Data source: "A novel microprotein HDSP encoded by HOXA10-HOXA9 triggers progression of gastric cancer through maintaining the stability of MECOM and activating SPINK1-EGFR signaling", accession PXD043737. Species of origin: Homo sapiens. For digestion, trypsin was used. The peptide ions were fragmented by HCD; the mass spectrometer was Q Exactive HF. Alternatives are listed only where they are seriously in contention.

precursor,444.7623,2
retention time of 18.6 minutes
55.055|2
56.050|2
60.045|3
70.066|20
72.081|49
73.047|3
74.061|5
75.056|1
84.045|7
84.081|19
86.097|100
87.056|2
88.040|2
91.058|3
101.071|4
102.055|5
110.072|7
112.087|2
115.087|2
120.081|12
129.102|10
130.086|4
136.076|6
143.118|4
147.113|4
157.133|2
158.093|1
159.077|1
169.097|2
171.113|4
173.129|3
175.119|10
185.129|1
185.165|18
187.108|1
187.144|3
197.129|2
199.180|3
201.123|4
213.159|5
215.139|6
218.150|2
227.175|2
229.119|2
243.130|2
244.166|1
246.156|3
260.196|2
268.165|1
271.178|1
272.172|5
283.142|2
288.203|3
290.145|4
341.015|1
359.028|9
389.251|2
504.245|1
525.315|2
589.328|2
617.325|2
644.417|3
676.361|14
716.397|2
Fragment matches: 60.05: imm. S; 72.08: imm. V; 74.06: imm. T; 84.05: imm. E-H2O; 86.10: imm. L/I; 102.06: imm. E; 112.09: imm. R-NH3; 158.09: y1-NH3; 159.08: internal SA; 169.10: internal VS-H2O; 175.12: y1; 185.17: a2; 187.11: internal VS; 187.14: internal TL-CO; 197.13: internal TL-H2O; 213.16: b2; 215.14: internal TL; 271.18: y2-NH3; 288.20: y2; 389.25: y3; 589.33: y5; 676.36: y6
Likeliest peptide: LVSAETLR - confident, 98%
PTMs: none
Formula: C38H69N11O13
Precursor mass error: +2.7 ppm
Intensity explained: 59%
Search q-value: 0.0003
Stretches of unproven order: L1-V2, A4-E5